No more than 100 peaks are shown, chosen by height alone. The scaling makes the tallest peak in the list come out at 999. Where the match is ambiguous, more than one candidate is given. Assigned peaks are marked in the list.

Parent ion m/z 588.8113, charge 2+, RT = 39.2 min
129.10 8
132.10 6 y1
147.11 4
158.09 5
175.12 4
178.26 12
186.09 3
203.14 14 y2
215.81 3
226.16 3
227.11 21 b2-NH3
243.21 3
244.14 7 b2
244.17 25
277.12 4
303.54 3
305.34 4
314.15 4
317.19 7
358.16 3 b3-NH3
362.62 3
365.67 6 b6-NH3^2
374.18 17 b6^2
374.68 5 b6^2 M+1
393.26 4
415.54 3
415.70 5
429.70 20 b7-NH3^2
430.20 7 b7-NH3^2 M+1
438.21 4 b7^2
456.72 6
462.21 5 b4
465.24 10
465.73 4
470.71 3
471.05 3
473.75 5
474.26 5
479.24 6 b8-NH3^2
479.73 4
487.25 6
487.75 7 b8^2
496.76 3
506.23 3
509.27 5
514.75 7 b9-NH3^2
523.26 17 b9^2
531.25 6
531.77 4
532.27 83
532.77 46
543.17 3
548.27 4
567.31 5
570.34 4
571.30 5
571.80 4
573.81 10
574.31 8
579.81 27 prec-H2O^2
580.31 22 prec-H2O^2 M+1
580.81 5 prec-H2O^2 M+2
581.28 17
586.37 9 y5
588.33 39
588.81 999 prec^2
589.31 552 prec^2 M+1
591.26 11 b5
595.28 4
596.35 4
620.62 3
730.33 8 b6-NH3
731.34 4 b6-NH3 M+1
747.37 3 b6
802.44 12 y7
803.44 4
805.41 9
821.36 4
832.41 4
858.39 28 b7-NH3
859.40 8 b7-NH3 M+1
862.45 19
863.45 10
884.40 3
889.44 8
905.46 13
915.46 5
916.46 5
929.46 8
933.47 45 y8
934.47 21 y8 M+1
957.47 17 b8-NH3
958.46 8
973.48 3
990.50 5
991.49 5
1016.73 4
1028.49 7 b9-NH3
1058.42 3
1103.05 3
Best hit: SRMSERQVAL
Assignment confidence: very high, 99%
Could also be: none
PTMs: none
Theoretical neutral mass: 1175.6081 Da
Mass error: -0.0 ppm
Matched intensity: 78%
Cleavages seen: 8 of 9
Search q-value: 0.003
Species: Homo sapiens

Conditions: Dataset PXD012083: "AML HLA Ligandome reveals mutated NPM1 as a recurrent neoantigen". Source species: Homo sapiens. The sample: clinical group: acute myeloid leukemia; extract: HLA-bound peptides (immunoprecipitation). The experiment did not involve protease digestion of the sample. Precursor fragmentation: HCD.